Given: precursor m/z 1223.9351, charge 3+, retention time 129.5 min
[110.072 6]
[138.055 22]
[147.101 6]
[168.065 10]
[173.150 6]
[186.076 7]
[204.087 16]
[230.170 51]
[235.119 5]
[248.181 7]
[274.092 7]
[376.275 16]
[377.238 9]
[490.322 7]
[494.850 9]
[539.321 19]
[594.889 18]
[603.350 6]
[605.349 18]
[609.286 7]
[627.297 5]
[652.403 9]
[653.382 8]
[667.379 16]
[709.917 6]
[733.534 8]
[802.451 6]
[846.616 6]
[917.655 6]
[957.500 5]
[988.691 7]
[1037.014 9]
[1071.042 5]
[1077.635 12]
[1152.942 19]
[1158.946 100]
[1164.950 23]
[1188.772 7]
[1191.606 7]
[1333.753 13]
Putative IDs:
1) (tmt)-FIDK(tmt)DQQPS(ph)GS(ph)EGEDDDAEAALK(tmt)K(tmt) (confident, 99%)
Modifications: a TMT 6/10/11-plex tag on the N-terminus, a TMT 6/10/11-plex tag on K4, phosphorylation on S9, phosphorylation on S11, a TMT 6/10/11-plex tag on K23 and a TMT 6/10/11-plex tag on K24
Molecular formula: C140[13C]16H251N33[15N]4O59P2
Calculated mass: 3668.7671 Da
Source protein: THUMP domain-containing protein 1 (Thumpd1, Q99J36)
Protein positions: 78-101
Precursor neutral mass: 3668.783 Da
Residues whose order the peaks leave open: K4-D5, P8-D15, A18-E19
Labelled peaks:
ion	m/z
tag ion	230.170
y1	376.275
b1	377.238
b2	490.322
y5^2	494.850
b5^2	539.321
y7^2	594.889
b6^2	603.350
b3	605.349
y8^2	652.403
b7^2	667.379
y9^2	709.917
y2	733.534
y3	846.616
y4	917.655
y5	988.691
b5	1077.635
y7	1188.772
b7	1333.753

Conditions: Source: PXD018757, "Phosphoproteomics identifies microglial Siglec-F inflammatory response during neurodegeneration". The biological source of the sample is Mus musculus. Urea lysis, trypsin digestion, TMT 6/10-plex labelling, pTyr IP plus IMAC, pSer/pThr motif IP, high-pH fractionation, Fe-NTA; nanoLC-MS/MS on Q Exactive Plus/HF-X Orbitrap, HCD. Sample conditions: method: TMT labelled, phosphopeptide enrichment, LC-MS/MS. The proteins were cleaved with trypsin. Method used for fragmentation: HCD.